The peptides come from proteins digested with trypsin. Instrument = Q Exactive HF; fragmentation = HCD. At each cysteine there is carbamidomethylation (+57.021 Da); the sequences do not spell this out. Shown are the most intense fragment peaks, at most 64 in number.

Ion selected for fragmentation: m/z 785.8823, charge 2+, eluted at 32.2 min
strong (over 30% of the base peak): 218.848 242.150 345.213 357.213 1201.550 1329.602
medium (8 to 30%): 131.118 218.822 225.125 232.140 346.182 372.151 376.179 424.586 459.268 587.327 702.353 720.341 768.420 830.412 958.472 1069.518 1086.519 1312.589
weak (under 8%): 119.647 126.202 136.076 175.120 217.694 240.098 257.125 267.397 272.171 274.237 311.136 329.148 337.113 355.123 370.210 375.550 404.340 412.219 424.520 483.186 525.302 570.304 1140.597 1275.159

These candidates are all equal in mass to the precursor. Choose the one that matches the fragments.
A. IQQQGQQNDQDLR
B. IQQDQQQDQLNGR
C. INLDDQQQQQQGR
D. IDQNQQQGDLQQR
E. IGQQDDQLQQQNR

Candidate B.

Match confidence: 99%
Matched peaks: 175.12 y1+; 225.13 b2-NH3+; 232.14 y2+; 242.15 b2+; 257.13 internal-QQ; 346.18 y3+; 370.21 b3+; 372.15 internal-QQD; 459.27 y4+; 570.30 y5-NH3+; 587.33 y5+; 702.35 y6+; 720.34 y12-H2O++; 830.41 y7+; 958.47 y8+; 1086.52 y9+; 1201.55 y10+; 1312.59 y11-NH3+; 1329.60 y11+